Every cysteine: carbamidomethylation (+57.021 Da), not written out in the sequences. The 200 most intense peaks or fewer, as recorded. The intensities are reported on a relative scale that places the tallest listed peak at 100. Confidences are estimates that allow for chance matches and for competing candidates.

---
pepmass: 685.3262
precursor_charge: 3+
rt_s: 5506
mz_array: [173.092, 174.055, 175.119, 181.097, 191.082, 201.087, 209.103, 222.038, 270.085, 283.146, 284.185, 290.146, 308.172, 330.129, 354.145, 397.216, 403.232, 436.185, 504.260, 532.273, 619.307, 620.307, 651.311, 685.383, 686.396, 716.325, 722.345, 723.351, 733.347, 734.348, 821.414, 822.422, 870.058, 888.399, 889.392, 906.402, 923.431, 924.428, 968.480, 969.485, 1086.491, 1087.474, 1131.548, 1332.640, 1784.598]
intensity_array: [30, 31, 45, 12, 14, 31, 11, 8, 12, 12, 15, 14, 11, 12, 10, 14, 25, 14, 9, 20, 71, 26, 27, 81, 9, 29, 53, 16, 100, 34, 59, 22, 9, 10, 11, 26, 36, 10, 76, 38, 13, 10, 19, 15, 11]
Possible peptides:
#1 AEELAHAVFYW(+3.99)NSEIDR 0.90
Precursor mass error: +1.3 ppm
Matched intensity: 76%
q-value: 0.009
Protein: Vitellogenin (RvY_01318-1, A0A1D1UN12)
Stretches of unproven order: A1-E2, L4-H6
Assignments: a2 173.09 | y1 175.12 | b2 201.09 | int. AH 209.10 | y2 290.15 | int. HAV 308.17 | b3 330.13 | int. YW(+3.99) 354.15 | y3 403.23 | y4 532.27 | y5 619.31 | y5+i 620.31 | b6 651.31 | y6-NH3 716.33 | b7 722.35 | b7+i 723.35 | y6 733.35 | y6+i 734.35 | b8 821.41 | b8+i 822.42 | y7-NH3 906.40 | y7 923.43 | y7+i 924.43 | b9 968.48 | b9+i 969.49 | y8 1086.49 | b10 1131.55 | y10 1332.64

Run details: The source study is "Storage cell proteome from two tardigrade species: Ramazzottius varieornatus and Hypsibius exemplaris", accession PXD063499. The study covers Ramazzottius varieornatus and Hypsibius exemplaris. The proteins were cleaved with trypsin. Instrument used: Orbitrap Exploris 480. Fragmentation used: HCD.